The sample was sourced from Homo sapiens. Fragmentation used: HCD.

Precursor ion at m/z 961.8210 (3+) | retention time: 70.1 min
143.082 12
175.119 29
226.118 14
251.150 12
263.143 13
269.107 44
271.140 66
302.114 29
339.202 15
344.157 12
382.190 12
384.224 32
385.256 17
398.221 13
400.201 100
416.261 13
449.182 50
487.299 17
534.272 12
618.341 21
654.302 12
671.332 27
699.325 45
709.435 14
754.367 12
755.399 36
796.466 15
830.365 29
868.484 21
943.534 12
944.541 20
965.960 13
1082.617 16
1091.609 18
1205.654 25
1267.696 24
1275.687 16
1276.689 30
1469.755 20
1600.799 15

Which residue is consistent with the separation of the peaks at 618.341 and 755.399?
The gap equals 137.058 and corresponds to histidine (H), which has a residue mass of 137.059.

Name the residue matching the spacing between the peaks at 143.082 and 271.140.
It works out to 128.058, which fits glutamine (Q) (residue mass 128.059).

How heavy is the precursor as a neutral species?
Subtract 1.00728 from the m/z and multiply the result by 3: 2882.441 Da.

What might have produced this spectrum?
AAQLLGSGAAINDTMSDGQTLLHMAIQR
Confidence in the match: high, 99%

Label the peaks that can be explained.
[(175.119, "y1"), (416.261, "y3"), (487.299, "y4"), (618.341, "y5"), (755.399, "y6"), (868.484, "y7"), (1082.617, "y9"), (1267.696, "y11"), (1469.755, "y13"), (1600.799, "y14"), (965.960, "y17^2+"), (143.082, "b2"), (271.140, "b3"), (384.224, "b4"), (382.190, "int. LHM")]

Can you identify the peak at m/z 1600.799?
m/z 1600.799 corresponds to y14, i.e. the last 14 residues (MSDGQTLLHMAIQR), charge 1+.